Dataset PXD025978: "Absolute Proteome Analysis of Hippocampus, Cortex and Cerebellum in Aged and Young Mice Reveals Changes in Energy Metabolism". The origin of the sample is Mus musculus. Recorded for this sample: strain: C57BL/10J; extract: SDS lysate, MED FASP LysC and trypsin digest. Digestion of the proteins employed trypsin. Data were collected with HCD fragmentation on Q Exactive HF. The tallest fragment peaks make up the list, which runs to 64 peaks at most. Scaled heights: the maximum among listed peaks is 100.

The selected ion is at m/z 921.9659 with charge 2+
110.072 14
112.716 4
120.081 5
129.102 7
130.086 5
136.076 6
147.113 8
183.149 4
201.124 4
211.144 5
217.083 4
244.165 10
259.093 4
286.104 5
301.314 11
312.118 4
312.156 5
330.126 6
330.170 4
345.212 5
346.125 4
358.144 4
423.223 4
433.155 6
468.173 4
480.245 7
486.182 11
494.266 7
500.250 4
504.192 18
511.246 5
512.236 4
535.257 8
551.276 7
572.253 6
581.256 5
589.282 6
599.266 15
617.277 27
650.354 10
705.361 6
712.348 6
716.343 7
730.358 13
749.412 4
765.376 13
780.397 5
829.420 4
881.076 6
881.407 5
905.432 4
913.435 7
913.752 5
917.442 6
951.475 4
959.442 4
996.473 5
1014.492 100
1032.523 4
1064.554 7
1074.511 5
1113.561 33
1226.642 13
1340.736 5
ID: SSEEALIVPPDAVAVDCK
How sure: fairly high, 90%
Modified residues: none; Formula: C79H131N19O29S; Calculated mass: 1841.9081 Da; Precursor mass error: +5.0 ppm; Share of listed intensity explained: 61%; Backbone bonds with an ion: 9 of 17; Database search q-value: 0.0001; Source protein: Integral membrane protein 2B (Itm2b, O89051); Protein positions: 22-39; Observed mass: 1841.917 Da; Residues whose order the peaks leave open: S1-E4, P10-D11, A12-V13, A14-C17
Identified fragments: 147.113 (y1); 535.257 (y5); 705.361 (y7); 917.442 (y9); 1014.492 (y10); 1113.561 (y11); 1226.642 (y12); 433.155 (b4); 504.192 (b5); 617.277 (b6); 730.358 (b7); 829.420 (b8); 129.102 (y1-H2O); 130.086 (y1-NH3); 996.473 (y10-H2O); 286.104 (b3-H2O); 486.182 (b5-H2O); 599.266 (b6-H2O); 712.348 (b7-H2O); 589.282 (a6); 913.435 (p-NH3++); 217.083 (SE internal); 259.093 (EE internal); 312.118 (EEA-H2O internal); 330.126 (EEA internal); 346.125 (SEE internal); 480.245 (PPDAV internal)